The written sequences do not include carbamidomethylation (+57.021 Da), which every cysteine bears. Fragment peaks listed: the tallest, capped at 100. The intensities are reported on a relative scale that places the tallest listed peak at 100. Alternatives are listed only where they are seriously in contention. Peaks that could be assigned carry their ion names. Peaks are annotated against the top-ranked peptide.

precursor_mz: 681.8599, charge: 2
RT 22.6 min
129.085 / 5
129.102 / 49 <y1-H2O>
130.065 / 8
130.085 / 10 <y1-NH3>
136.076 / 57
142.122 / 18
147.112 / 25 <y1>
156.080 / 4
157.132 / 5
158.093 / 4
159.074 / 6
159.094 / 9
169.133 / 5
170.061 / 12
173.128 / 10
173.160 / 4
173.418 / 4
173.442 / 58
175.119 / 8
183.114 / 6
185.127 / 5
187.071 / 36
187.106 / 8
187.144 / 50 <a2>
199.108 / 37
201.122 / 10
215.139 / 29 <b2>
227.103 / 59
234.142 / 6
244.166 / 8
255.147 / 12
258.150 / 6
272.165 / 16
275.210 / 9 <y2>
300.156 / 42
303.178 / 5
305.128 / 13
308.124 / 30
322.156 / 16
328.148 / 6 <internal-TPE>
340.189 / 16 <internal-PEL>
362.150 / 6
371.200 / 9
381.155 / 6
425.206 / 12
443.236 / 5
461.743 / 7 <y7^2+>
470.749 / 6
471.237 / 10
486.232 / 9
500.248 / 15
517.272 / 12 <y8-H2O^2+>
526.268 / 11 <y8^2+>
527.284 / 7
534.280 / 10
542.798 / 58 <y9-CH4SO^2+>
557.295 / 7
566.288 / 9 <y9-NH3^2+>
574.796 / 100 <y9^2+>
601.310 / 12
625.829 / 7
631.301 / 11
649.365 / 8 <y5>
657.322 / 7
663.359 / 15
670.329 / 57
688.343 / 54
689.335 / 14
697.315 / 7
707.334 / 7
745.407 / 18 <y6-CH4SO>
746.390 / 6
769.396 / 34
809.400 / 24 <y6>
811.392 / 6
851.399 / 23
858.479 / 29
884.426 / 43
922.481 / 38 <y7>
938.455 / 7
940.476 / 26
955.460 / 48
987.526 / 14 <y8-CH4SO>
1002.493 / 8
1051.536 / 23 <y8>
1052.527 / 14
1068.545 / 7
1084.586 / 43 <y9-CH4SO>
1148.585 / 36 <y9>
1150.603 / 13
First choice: ITPELCNM[+15.9949]LKK
Confidence: almost certain
Theoretical neutral mass: 1361.7047 Da; Intensity explained: 35%; Cleavages seen: 7 of 10; Protein: L-lysine 2,3-aminomutase (kamA, Q8RHX4); Taxon: Fusobacterium nucleatum; Order not fixed by the main ion series: I1-T2, N7-L9

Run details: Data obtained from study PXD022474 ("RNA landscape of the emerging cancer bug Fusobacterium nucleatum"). The sample was obtained from Fusobacterium nucleatum subsp. nucleatum ATCC 23726. Proteins alkylated, acetone precipitated and trypsin digested; peptides desalted and analysed by nano LC-MS/MS on an Orbitrap Fusion with PicoView ion source. The digest was prepared with trypsin. The instrument in this experiment was Orbitrap Fusion; ions were fragmented by HCD.